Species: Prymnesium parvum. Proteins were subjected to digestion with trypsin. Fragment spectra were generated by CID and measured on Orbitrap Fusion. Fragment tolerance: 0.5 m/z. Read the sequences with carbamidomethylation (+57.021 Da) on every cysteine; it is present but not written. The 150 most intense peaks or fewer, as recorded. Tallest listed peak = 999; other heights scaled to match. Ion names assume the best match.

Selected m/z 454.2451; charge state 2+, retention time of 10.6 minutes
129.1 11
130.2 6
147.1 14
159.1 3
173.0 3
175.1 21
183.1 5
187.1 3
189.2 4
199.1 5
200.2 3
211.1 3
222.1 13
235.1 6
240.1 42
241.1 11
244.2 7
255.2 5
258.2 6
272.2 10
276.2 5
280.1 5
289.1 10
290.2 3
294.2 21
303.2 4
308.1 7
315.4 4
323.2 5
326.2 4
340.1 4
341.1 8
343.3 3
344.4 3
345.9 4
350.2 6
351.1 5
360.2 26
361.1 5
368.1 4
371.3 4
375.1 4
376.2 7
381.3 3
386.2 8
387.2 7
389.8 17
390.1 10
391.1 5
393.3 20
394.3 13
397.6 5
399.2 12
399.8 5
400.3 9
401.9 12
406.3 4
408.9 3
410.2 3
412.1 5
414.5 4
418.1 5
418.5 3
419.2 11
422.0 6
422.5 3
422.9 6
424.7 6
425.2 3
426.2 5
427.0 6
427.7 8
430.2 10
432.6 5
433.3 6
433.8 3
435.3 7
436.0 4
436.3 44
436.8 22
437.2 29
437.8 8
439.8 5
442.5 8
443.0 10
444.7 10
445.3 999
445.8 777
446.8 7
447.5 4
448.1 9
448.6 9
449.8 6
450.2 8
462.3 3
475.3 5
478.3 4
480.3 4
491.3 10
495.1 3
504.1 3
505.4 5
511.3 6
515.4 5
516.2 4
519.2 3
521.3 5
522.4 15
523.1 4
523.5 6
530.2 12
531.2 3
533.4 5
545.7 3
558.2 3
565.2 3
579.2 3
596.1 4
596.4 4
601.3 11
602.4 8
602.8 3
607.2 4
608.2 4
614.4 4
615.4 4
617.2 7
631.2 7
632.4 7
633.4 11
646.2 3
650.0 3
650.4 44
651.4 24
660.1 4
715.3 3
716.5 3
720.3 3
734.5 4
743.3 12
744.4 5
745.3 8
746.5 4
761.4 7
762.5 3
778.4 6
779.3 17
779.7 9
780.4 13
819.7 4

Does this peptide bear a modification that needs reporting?
No, none.

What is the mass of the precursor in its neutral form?
It comes to 906.476 Da, via (m/z − 1.00728) × 2.

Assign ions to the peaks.
  294.2 y2 +FK
  650.4 y5 +QEV
  240.1 b2-18
  445.3 precursor-18(2+)
  651.4 y5+i

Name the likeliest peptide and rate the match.
EKQEVFK [confident]

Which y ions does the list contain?
y2 and y5.